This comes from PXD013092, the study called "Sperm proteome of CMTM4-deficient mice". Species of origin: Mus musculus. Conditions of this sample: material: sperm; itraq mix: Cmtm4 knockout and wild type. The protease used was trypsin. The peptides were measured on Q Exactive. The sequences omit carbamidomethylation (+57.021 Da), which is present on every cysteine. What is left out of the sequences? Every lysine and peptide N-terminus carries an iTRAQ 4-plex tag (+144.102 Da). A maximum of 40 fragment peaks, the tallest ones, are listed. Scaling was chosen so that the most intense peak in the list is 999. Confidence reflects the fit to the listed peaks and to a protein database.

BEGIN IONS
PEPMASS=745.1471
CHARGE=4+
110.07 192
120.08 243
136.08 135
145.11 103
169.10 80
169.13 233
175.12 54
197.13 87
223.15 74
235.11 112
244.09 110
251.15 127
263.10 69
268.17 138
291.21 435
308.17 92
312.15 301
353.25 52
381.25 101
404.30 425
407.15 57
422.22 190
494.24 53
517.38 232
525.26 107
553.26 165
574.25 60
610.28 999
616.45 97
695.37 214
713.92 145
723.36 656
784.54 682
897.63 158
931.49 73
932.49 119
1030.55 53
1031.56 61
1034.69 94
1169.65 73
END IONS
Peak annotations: [(291.21, "y1 +K"), (404.30, "y2 +L"), (517.38, "y3 +I"), (616.45, "y4 +V"), (784.54, "y6 +PA"), (897.63, "y7 +L"), (1034.69, "y8 +H"), (308.17, "b1 +Y"), (422.22, "b2 +N"), (553.26, "b3 +M"), (610.28, "b4 +G"), (723.36, "b5 +L"), (525.26, "a3"), (695.37, "a5"), (169.10, "internal-PA"), (169.13, "internal-PV-CO"), (197.13, "internal-PV"), (223.15, "internal-LH-CO"), (235.11, "internal-DF-CO"), (244.09, "internal-DQ"), (251.15, "internal-LH"), (263.10, "internal-DF"), (268.17, "internal-GLP"), (312.15, "internal-PVD"), (381.25, "internal-LPAV"), (407.15, "internal-DQY"), (494.24, "internal-NELH"), (574.25, "internal-PVDFD"), (110.07, "Imm-H"), (120.08, "Imm-F"), (136.08, "Imm-Y"), (145.11, "cleaved tag")]
Matches:
* YNMGLPVDFDQYNELHLPAVILK - 0.99
Mods: only the fixed ones; Precursor error: -2.3 ppm; Backbone bonds with an ion: 12 of 22; Taxon: Mus musculus; Order not shown by the fragments: P6-L15, P18-A19